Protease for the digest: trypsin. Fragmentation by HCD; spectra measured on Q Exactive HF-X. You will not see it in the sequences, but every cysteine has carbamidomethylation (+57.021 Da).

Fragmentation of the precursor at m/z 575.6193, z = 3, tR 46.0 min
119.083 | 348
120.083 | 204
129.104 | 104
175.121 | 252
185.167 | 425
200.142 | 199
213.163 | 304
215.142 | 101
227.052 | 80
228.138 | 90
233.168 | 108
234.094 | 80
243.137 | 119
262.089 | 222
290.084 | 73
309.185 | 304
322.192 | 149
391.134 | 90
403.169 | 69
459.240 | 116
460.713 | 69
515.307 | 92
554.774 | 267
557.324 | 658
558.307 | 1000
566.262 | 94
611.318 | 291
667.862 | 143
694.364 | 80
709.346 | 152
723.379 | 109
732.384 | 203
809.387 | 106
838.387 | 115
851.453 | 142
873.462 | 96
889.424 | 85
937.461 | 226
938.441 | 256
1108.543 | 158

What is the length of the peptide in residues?
It contains 14 residues.

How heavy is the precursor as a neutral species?
That works out to 1723.836 Da: (m/z − 1.00728) × 3.

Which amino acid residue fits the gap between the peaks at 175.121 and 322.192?
The step is 147.071; phenylalanine (F) has residue mass 147.068 and matches it.

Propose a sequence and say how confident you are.
#1 TCELLGIEDKDEFR (prob. 0.99)

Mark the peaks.
175.121 -> y1, 322.192 -> y2, 566.262 -> y4, 694.364 -> y5, 809.387 -> y6, 938.441 -> y7, 1108.543 -> y9, 554.774 -> y9++, 611.318 -> y10++, 667.862 -> y11++, 732.384 -> y12++, 262.089 -> b2, 391.134 -> b3, 460.713 -> y7-H2O++, 723.379 -> y12-H2O++, 234.094 -> a2, 403.169 -> internal CEL, 120.083 -> immonium F

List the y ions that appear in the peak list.
y1, y2, y4, y5, y6, y7, y9, y10, y11 and y12.

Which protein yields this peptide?
Uncharacterized protein (MX635_12430, A0AAW8RGI0, Carnobacterium divergens), residues 25 to 38; number of other genes with the same peptide: 1.

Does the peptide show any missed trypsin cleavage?
missed=1; after K10.

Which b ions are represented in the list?
b2 and b3.